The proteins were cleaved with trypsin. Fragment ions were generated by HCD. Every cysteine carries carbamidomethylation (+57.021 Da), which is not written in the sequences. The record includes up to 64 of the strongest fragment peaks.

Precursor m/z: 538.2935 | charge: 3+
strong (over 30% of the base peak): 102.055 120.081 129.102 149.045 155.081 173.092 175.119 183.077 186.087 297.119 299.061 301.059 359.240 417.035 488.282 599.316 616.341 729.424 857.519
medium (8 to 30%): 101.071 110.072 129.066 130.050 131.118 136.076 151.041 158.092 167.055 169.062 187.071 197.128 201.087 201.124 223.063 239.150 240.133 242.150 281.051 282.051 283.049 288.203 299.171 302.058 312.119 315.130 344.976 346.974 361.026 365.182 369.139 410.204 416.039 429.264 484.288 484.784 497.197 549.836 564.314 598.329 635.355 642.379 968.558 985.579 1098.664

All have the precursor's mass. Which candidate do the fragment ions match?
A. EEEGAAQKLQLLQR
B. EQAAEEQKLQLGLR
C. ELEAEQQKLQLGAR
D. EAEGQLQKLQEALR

D; EAEGQLQKLQEALR. b and y ions matched to peaks: 2 for A, 2 for B, 2 for C and 13 for D.

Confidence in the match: confident, 99%
Fragment annotation:
- Imm-Q, 101.071
- a1, 102.055
- y1-NH3, 158.092
- internal EG-H2O, 169.062
- a2, 173.092
- y1, 175.119
- b2-H2O, 183.077
- internal GQ, 186.087
- internal EG, 187.071
- b2, 201.087
- internal QL, 242.150
- y2, 288.203
- internal EGQ-H2O, 297.119
- internal GQL, 299.171
- b3-H2O, 312.119
- internal EGQ, 315.130
- y3, 359.240
- b4-H2O, 369.139
- y7 2+, 429.264
- y8-H2O 2+, 484.288
- y8-NH3 2+, 484.784
- y4, 488.282
- b5-H2O, 497.197
- y9 2+, 549.836
- y5-H2O, 598.329
- y5-NH3, 599.316
- y5, 616.341
- y11 2+, 642.379
- y6, 729.424
- y7, 857.519
- y8-NH3, 968.558
- y8, 985.579
- y9, 1098.664